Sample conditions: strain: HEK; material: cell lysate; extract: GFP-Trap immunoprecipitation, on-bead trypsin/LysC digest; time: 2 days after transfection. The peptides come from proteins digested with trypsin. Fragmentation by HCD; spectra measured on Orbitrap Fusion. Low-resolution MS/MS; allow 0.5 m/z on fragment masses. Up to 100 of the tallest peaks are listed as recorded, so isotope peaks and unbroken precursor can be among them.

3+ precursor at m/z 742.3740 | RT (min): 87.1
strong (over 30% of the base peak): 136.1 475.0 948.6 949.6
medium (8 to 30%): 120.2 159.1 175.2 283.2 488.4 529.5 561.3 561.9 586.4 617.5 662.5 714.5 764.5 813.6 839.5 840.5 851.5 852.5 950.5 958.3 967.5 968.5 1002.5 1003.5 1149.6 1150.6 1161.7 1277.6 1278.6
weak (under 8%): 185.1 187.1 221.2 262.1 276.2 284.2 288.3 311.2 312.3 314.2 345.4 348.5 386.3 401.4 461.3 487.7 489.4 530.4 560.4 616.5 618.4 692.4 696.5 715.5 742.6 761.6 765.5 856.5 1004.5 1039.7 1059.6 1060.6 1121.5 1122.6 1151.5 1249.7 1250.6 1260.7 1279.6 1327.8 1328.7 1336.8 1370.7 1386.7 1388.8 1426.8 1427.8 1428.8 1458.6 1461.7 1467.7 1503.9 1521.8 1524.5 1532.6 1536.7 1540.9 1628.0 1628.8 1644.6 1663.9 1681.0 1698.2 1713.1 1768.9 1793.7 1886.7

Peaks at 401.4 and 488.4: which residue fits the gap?
Gap: 87.0 | Match: serine (S) | Residue mass: 87.0

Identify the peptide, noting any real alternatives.
FYGSRLDYFQPSFESLIR
Estimated probability: 0.99
Competing matches: none in contention

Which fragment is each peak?
y_1+	175.2
y_2+	288.3
y_3+	401.4
y_4+	488.4
y_5+	617.5
y_6+	764.5
y_7+	851.5
y_8+	948.6
y_8++	475.0
y_11+	1386.7
y_16++	958.3
y_17++	1039.7
b_2+	311.2
b_7+	839.5
b_8+	1002.5
b_9+	1149.6
b_10+	1277.6
b_12+	1461.7
y_9-NH3+	1059.6
b_10-NH3+	1260.7
a_2+	283.2
a_6+	696.5
immonium F	120.2
immonium Y	136.1
y_4+ isotope	489.4
y_5+ isotope	618.4
y_6+ isotope	765.5
b_7+ isotope	840.5
y_7+ isotope	852.5
y_8+ isotope	949.6
b_8+ isotope	1003.5
y_9-NH3+ isotope	1060.6
b_9+ isotope	1150.6
b_10+ isotope	1278.6

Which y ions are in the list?
y1, y2, y3, y4, y5, y6, y7, y8, y11, y16 and y17.

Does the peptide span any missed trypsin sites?
The number of missed sites is 1: after R5.